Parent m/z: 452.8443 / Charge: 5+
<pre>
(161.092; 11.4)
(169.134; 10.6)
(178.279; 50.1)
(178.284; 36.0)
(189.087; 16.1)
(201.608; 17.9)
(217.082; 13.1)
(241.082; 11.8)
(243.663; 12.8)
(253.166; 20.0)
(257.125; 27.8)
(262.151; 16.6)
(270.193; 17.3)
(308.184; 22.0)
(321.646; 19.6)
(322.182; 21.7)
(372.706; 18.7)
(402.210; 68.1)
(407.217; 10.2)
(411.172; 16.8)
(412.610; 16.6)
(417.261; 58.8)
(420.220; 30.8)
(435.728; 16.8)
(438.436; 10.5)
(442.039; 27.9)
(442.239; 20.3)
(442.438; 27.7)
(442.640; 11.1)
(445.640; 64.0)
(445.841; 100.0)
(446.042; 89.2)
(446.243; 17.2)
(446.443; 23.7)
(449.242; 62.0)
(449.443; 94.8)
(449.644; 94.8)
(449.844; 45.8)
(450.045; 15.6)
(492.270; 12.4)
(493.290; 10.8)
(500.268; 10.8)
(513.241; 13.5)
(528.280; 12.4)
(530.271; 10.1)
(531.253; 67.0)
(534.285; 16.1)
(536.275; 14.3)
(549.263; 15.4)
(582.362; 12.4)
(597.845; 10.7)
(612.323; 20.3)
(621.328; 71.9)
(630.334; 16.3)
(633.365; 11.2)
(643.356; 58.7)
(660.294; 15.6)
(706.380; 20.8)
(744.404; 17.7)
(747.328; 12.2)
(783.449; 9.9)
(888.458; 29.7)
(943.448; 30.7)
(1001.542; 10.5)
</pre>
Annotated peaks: internal TS-CO at 161.092, internal TS at 189.087, y4-H2O²⁺ at 201.608, internal SE at 217.082, b2-NH3 at 253.166, y2 at 262.151, b2 at 270.193, b5²⁺ at 322.182, b6²⁺ at 372.706, y4-H2O at 402.210, b7-H2O²⁺ at 407.217, b3 at 417.261, y4 at 420.220, b8-H2O²⁺ at 435.728, precursor-H2O⁵⁺ at 449.242, precursor-NH3⁵⁺ at 449.443, precursor-NH3⁵⁺ isotope at 449.644, precursor-NH3⁵⁺ 2nd isotope at 449.844, precursor-NH3⁵⁺ 3rd isotope at 450.045, b9-H2O²⁺ at 492.270, internal RFPE at 530.271, y5-H2O at 531.253, y10-H2O²⁺ at 536.275, y5 at 549.263, y12-H2O²⁺ at 621.328, y12²⁺ at 630.334, b5 at 643.356, y6-H2O at 660.294, y14-H2O²⁺ at 706.380, b6 at 744.404, y7-H2O at 747.328, b8 at 888.458, y9-H2O at 943.448, b9 at 1001.542
Peptide: IRFPETSGIGIKPVSEEGTSR [90%]
Modifications: none; Explained intensity: 59%; Protein: Isocitrate dehydrogenase [NADP] (icd, P39126); Observed mass: 2259.185 Da; Residues the ladder does not order: I1-R2, P4-E5, S7-G8, G10-E16, G18-T19, S20-R21

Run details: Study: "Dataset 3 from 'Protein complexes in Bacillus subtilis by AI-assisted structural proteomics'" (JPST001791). Species of origin: Bacillus subtilis subsp. subtilis str. 168. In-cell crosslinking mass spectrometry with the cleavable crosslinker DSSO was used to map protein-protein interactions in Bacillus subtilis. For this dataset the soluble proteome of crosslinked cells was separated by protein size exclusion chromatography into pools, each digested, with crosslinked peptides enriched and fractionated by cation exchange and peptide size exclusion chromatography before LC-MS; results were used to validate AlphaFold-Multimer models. Sample details: strain: 168; material: cells, soluble proteome; treatment: in-cell crosslinking with DSSO; extract: crosslinked peptides enriched by cation exchange and size exclusion chromatography. Protease: trypsin. The instrument used was Orbitrap Fusion Lumos.